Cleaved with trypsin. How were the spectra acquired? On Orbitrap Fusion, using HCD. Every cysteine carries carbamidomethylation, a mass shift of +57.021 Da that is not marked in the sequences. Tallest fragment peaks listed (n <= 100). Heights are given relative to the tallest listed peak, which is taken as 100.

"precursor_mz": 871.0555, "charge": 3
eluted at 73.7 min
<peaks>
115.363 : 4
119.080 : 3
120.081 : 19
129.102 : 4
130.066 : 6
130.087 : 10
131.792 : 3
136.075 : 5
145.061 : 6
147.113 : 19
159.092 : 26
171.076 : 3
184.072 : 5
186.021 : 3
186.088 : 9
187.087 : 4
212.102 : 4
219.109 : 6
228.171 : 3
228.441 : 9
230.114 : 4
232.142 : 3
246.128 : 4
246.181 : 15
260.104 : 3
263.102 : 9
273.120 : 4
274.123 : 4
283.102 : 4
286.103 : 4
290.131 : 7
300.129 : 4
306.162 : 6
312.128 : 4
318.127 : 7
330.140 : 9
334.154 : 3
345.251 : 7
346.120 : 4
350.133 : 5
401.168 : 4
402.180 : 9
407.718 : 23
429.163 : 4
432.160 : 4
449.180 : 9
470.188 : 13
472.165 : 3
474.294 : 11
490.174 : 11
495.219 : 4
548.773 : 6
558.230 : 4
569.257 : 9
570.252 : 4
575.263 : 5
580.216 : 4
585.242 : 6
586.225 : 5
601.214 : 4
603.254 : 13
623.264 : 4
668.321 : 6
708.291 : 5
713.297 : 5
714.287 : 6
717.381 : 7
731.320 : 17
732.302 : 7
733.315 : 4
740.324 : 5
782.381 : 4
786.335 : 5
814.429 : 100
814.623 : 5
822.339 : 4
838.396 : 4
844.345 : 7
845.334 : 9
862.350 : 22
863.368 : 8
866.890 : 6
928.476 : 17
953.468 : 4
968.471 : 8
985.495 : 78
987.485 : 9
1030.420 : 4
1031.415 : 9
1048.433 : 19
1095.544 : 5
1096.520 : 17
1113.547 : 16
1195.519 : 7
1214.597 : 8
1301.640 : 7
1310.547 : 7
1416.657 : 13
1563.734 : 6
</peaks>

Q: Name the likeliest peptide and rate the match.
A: GSGQCIQMWFDSTQGNPNEEVVK, 99%

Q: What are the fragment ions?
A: [(120.081, "imm(F)"), (129.102, "y(1)-H2O"), (130.087, "y(1)-NH3"), (145.061, "b(2)"), (147.113, "y(1)"), (159.092, "imm(W)"), (184.072, "b(3)-H2O"), (186.088, "internal GQ"), (212.102, "internal NP"), (228.171, "y(2)-H2O"), (230.114, "internal TQ"), (246.128, "internal CI-CO"), (246.181, "y(2)"), (260.104, "internal QM"), (263.102, "internal FD"), (273.120, "internal SGQ"), (274.123, "internal CI"), (290.131, "internal MW-CO"), (300.129, "internal QGN"), (306.162, "internal WF-CO"), (312.128, "b(4)-H2O"), (318.127, "internal MW"), (330.140, "b(4)"), (334.154, "internal WF"), (345.251, "y(3)"), (346.120, "internal GQC"), (350.133, "internal FDS"), (402.180, "internal QCI"), (407.718, "y(7)^2+"), (449.180, "internal WFD"), (470.188, "internal PNEE"), (472.165, "b(5)-H2O"), (474.294, "y(4)"), (490.174, "b(5)"), (548.773, "y(10)-NH3^2+"), (569.257, "internal PNEEV"), (575.263, "a(6)"), (585.242, "b(6)-H2O"), (586.225, "b(6)-NH3"), (603.254, "b(6)"), (668.321, "internal PNEEVV"), (713.297, "b(7)-H2O"), (714.287, "b(7)-NH3"), (717.381, "y(6)"), (731.320, "b(7)"), (782.381, "y(14)^2+"), (814.429, "y(7)"), (844.345, "b(8)-H2O"), (845.334, "b(8)-NH3"), (862.350, "b(8)"), (866.890, "y(15)-NH3^2+"), (928.476, "y(8)"), (968.471, "y(9)-NH3"), (985.495, "y(9)"), (1030.420, "b(9)-H2O"), (1031.415, "b(9)-NH3"), (1048.433, "b(9)"), (1095.544, "y(10)-H2O"), (1096.520, "y(10)-NH3"), (1113.547, "y(10)"), (1195.519, "b(10)"), (1214.597, "y(11)"), (1301.640, "y(12)"), (1310.547, "b(11)"), (1416.657, "y(13)"), (1563.734, "y(14)")]

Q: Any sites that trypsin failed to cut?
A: None.

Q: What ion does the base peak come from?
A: It is y(7) at m/z 814.429: the last 7 residues (PNEEVVK), charge 1+.